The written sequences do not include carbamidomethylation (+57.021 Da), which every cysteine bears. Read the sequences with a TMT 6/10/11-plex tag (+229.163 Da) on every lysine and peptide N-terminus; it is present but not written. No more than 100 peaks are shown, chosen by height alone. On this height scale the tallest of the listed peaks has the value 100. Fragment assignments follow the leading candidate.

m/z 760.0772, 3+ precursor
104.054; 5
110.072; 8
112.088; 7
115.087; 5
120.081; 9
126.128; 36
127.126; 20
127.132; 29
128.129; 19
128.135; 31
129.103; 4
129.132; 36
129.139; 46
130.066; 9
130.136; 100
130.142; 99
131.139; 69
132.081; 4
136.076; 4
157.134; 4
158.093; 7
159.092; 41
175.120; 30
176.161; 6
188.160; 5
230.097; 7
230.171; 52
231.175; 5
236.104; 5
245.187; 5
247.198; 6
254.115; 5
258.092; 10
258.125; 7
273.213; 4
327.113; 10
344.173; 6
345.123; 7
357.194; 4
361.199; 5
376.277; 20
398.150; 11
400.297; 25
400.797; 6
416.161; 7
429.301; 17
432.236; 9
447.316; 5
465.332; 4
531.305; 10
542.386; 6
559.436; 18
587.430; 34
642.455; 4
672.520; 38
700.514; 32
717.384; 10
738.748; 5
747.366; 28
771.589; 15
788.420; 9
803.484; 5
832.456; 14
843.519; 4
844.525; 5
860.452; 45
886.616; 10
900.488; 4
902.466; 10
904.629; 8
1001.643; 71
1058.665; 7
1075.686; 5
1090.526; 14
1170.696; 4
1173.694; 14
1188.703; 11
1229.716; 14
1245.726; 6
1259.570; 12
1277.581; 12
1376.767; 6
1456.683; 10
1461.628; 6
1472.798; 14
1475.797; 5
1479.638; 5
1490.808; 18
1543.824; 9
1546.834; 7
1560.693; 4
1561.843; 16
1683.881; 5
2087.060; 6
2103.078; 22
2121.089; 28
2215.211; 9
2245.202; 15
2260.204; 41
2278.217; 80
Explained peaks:
y1 +R: 175.120
y2 +W: 361.199
y3 +A: 432.236
y4 +V: 531.305
y5 +W: 717.384
y6 +A: 788.420
y7 +N: 902.466
y11: 1277.581
y13 +SD: 1479.638
b1 +K: 587.430
b2 +I: 700.514
b3++ +V: 400.297
b4 +S: 886.616
b5 +D: 1001.643
b6 +G: 1058.665
b9 +NGM[+15.9949]: 1376.767
b10 +N: 1490.808
b11 +A: 1561.843
y1-NH3: 158.093
y2-NH3: 344.173
y13-H2O: 1461.628
y14-H2O: 1560.693
b10-H2O: 1472.798
b11-H2O: 1543.824
a1: 559.436
a2: 672.520
a3: 771.589
prec-CH4SO+++: 738.748
prec: 2278.217
int. AW: 258.125
int. AWV: 357.194
imm(M): 104.054
imm(R-NH3): 112.088
imm(W): 159.092
intact tag: 230.171
reporter: 126.128
reporter: 127.126
reporter: 127.132
reporter: 128.129
reporter: 128.135
reporter: 129.132
reporter: 129.139
reporter: 130.136
reporter: 130.142
reporter: 131.139
intact tag iso1: 231.175
b3++ iso1: 400.797
Possible sequences: {"KIVSDGNGM[+15.9949]NAWVAWR": "99%"}
Elemental formula: C96[13C]8H162N26[15N]2O27S | Precursor mass error: +0.2 ppm | Bond coverage: 13 of 15 | From protein: Lysozyme C (LYZ, P00698) | Taxon: Gallus gallus | Observed mass: 2277.210 Da | Order taken from the database: N7-M9

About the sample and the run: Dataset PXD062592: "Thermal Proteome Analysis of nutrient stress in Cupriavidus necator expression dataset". Sample species: Cupriavidus necator H16. Sample conditions: strain: H16; material: cells. The digesting enzyme was trypsin. The measurements were made on Q Exactive. Peaks come from MaxQuant's processed lists, in which most multiply charged fragments are given as 1+.